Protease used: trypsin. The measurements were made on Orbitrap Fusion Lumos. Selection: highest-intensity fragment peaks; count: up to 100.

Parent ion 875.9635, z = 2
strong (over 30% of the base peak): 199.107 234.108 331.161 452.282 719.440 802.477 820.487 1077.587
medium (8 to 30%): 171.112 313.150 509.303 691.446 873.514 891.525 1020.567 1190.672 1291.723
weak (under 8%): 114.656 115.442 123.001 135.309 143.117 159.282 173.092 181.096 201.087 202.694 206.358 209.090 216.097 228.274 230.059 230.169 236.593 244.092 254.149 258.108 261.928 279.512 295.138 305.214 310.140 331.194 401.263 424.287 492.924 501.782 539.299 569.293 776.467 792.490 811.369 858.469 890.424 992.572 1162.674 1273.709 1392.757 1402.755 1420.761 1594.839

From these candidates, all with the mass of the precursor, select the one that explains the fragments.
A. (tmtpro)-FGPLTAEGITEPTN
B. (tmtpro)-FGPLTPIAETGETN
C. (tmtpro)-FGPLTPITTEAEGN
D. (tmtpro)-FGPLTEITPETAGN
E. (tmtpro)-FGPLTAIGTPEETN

Choose A, (tmtpro)-FGPLTAEGITEPTN. The b and y ion matches total 12 for A, 5 for B, 4 for C, 4 for D and 7 for E.

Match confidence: 99%
Peak identities:
y2: 234.11
y3: 331.16
b1: 452.28
b2: 509.30
b4: 719.44
b5: 820.49
b6: 891.53
b7: 1020.57
b8: 1077.59
b9: 1190.67
b10: 1291.72
b11: 1420.76
y2-18: 216.10
y3-18: 313.15
b5-18: 802.48
b6-18: 873.51
b10-18: 1273.71
b11-18: 1402.76
a1: 424.29
a4: 691.45
a5: 792.49
a7: 992.57
a9: 1162.67
GI-28 internal: 143.12
GI internal: 171.11
TA internal: 173.09
PT-18 internal: 181.10
PT internal: 199.11
AE internal: 201.09
AEG internal: 258.11
PLTAEG internal: 569.29
whole tag: 305.21